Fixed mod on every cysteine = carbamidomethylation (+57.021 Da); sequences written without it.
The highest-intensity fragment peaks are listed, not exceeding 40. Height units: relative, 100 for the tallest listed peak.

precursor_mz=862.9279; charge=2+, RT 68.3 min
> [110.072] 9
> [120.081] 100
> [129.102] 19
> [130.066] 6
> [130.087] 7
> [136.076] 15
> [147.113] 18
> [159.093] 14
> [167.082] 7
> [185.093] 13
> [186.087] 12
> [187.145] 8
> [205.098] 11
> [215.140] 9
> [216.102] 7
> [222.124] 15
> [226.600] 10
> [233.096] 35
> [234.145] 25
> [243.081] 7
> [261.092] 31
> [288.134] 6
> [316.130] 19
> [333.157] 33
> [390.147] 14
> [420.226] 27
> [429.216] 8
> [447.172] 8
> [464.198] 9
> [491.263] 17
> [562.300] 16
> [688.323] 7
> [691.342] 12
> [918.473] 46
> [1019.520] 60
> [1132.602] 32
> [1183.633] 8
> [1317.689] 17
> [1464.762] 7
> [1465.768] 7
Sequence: EMFGQLTGGLEAAWSK
Est. probability: 99%
Backbone bonds with an ion: 11 of 15
Observed mass: 1723.841 Da
Cleavage: one end was not made by the enzyme
Peaks accounted for: imm(F) 120.08 | y1-H2O 129.10 | y1-NH3 130.09 | y1 147.11 | imm(W) 159.09 | internal-GQ 186.09 | internal-LT-CO 187.15 | internal-FG 205.10 | internal-LT 215.14 | a2 233.10 | y2 234.15 | b2-H2O 243.08 | b2 261.09 | internal-FGQ 333.16 | b3-H2O 390.15 | y3 420.23 | b4-H2O 447.17 | internal-MFGQ 464.20 | y4 491.26 | y5 562.30 | b6-H2O 688.32 | y6 691.34 | y9 918.47 | y10 1019.52 | y11 1132.60 | y13 1317.69 | y14 1464.76 | y14 isotope 1465.77

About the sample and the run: The analysed material came from Arabidopsis thaliana. Digestion enzyme: trypsin. Acquisition details: instrument Orbitrap Exploris 240, fragmentation HCD.